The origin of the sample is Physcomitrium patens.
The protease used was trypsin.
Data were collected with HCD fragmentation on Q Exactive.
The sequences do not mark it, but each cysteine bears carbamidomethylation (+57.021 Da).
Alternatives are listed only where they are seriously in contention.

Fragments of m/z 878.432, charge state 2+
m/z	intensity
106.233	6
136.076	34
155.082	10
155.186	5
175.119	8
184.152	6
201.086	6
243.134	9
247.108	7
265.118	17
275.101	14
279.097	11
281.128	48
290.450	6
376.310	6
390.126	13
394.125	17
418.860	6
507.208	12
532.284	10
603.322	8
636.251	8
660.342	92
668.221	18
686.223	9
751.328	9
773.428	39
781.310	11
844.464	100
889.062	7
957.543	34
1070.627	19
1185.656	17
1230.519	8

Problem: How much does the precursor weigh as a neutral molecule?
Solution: (m/z − 1.00728) × 2 = 1754.849 Da.

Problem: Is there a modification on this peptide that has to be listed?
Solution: No.

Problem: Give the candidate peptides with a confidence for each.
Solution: EYDYDLIAIGAGSGGVR
Assignment confidence: almost certain

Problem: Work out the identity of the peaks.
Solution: 136.076 = Imm-Y, 175.119 = y1, 265.118 = a2, 275.101 = b2-H2O, 279.097 = int(YD), 390.126 = b3-H2O, 394.125 = int(DYD), 507.208 = int(DYDL), 532.284 = y6, 603.322 = y7, 660.342 = y8, 668.221 = b5-H2O, 686.223 = b5, 773.428 = y9, 781.310 = b6-H2O, 844.464 = y10, 957.543 = y11, 1070.627 = y12, 1185.656 = y13

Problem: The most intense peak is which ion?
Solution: The ion observed at m/z 844.464 is y10. It represents the last 10 residues (AIGAGSGGVR), charge 1+.